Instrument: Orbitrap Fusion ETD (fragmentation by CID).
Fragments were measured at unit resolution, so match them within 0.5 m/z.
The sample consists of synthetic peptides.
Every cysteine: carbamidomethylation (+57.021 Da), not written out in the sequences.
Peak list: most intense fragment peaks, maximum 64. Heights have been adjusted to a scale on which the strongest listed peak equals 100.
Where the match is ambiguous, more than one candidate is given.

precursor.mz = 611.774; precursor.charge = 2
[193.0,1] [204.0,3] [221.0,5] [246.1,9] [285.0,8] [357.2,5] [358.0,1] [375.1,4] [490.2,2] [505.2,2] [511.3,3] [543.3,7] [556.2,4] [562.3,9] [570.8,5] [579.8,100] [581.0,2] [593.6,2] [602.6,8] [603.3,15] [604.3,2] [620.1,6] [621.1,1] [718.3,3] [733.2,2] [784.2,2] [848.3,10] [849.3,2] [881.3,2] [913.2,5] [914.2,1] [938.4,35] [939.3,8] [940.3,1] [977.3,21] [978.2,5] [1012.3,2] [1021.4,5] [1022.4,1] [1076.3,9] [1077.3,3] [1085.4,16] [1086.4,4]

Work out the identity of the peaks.
246.1 y2; 285.0 b2; 357.2 y3-H2O; 375.1 y3; 490.2 y4; 543.3 y9²⁺; 603.3 y5; 604.3 y5+i; 620.1 b5; 621.1 b5+i; 718.3 y6; 733.2 b6; 848.3 b7; 849.3 b7+i; 938.4 y8; 939.3 y8+i; 977.3 b8; 978.2 b8+i; 1076.3 b9; 1077.3 b9+i; 1085.4 y9; 1086.4 y9+i

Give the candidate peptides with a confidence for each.
HM(ox)GYDIDEVK
Match probability: 99%

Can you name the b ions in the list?
b2, b5, b6, b7, b8 and b9.

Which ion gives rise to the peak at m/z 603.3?
The annotation at m/z 603.3 is y5, which stands for the last 5 residues (IDEVK), charge 1+.